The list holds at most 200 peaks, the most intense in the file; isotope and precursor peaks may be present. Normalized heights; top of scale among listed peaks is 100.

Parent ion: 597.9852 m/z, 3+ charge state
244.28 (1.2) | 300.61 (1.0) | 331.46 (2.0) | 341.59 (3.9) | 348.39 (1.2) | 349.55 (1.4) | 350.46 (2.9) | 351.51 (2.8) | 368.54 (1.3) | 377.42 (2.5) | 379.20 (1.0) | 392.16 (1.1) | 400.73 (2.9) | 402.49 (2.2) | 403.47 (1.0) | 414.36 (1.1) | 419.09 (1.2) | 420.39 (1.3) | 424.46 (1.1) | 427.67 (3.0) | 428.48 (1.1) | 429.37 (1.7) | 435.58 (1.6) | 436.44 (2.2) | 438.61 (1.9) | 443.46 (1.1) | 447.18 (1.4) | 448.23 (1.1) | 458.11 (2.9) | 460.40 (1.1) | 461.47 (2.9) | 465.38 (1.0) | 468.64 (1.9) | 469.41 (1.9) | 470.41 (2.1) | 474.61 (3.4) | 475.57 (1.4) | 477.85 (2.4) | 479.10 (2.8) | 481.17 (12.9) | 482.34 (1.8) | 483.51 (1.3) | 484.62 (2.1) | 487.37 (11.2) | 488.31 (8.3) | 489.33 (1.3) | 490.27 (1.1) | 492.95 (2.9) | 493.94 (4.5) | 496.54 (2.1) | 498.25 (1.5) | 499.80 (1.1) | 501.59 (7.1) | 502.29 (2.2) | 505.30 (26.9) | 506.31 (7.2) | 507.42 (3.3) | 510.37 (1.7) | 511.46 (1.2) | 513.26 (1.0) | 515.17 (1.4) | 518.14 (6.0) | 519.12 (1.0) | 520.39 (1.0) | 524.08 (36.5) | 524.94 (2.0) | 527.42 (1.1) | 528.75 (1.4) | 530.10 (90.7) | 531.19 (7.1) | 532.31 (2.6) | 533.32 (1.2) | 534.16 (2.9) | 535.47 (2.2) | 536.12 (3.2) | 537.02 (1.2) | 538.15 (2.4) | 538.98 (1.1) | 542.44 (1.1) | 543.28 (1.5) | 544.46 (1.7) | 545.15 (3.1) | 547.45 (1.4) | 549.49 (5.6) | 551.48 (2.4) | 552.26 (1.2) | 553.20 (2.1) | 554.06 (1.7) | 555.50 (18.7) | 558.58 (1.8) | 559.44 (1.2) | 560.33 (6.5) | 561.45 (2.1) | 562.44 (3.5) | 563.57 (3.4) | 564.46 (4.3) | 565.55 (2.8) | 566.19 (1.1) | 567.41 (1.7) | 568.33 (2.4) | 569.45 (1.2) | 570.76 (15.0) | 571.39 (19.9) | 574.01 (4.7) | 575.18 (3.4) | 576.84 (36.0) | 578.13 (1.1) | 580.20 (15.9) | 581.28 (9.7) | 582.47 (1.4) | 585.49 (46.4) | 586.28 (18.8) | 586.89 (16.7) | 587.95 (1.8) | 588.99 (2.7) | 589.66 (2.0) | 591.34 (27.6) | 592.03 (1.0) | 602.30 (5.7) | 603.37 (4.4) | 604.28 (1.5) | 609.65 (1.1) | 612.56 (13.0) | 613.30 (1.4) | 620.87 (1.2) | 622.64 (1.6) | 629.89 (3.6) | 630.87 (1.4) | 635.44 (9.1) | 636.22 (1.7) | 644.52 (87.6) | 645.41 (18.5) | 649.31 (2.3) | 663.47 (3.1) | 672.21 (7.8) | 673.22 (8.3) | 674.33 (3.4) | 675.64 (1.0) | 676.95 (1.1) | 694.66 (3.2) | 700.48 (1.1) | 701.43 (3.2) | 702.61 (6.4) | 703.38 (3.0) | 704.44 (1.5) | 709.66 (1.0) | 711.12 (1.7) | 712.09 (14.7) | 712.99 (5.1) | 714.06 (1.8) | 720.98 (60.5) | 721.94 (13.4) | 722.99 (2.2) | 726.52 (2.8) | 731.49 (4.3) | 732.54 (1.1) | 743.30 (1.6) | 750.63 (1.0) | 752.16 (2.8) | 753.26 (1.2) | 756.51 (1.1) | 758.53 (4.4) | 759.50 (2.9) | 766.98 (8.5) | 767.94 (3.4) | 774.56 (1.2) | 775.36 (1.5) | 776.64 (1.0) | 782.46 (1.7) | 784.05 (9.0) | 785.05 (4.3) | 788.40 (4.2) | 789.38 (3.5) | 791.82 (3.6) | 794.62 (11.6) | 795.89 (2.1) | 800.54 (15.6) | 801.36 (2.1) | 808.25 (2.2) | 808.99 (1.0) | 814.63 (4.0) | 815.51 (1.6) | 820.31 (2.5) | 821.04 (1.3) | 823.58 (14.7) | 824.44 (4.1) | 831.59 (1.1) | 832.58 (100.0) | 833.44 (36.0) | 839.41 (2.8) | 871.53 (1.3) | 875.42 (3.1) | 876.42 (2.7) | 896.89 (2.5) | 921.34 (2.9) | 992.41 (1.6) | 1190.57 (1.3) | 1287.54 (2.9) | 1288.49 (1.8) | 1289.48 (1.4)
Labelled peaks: y6 (673.22), y7 +M[Oxidation] (820.31), y8 +T (921.34), y12 (1287.54), y12++ (644.52), y15++ +AAH (784.05), y16++ +P (832.58), y16+++ (555.50), b5 (505.30), b6 +P (602.30), b8 +PT (800.54), b15++ (766.98), y11-H2O++ (586.89), y12-H2O++ (635.44), b16++ or y16-H2O++ (823.58), b5 isotope (506.31), y6 isotope (674.33), b8 isotope (801.36), y12 isotope (1288.49)
Best candidate: KPAAHPPTATM[Oxidation]VNEAIK
Confidence: secure, 99%
Modified residues: oxidation on M11; Molecular formula: C78H130N22O24S; Monoisotopic mass: 1790.9349 Da; Intensity explained: 28%; Bond coverage: 9 of 16; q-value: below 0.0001; Precursor neutral mass: 1790.934 Da

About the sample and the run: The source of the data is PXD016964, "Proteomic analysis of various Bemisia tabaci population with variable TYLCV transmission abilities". The sample was sourced from Bemisia tabaci. Whole-body proteomes of nine laboratory-reared whitefly populations from two cryptic species (MEAM1 and MED) differing in their ability to transmit Tomato yellow leaf curl virus were compared. The aim was to find insect and bacterial symbiont proteins associated with efficient virus transmission, with three biological and three technical replicates per population. Sample details: material: whole adult insects; medium: cotton seedlings. Protease for the digest: trypsin. The data come from LTQ Orbitrap Velos. Fragments were measured at unit resolution, so match them within 0.5 m/z.